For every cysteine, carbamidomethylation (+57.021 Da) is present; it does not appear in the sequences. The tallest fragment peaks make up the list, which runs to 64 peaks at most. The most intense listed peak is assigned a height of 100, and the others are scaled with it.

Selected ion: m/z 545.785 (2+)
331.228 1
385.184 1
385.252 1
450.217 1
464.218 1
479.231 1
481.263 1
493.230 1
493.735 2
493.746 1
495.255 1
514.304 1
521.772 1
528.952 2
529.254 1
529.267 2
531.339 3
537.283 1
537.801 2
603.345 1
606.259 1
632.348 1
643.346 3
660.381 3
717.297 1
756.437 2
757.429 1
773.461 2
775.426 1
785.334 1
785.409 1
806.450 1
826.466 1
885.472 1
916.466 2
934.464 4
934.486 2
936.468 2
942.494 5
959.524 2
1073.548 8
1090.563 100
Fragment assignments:
531.339 y4
660.381 y5
773.461 y6
959.524 y8
916.466 b8
514.304 y4-NH3
643.346 y5-NH3
756.437 y6-NH3
885.472 y7-NH3
942.494 y8-NH3
450.217 b8-NH3^2
537.283 parent-NH3^2
First choice: MGELESLRR [high]
Modified residues: none | Formula: C44H79N15O15S | Cleavages seen: 5 of 8 | Measured neutral mass: 1089.555 Da

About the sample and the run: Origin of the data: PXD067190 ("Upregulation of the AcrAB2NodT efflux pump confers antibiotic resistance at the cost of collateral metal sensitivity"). Sampled organism(s): Caulobacter vibrioides. Experimental condition: material: whole cells (total protein fraction). Proteolytic enzyme: trypsin. The instrument used was timsTOF Pro.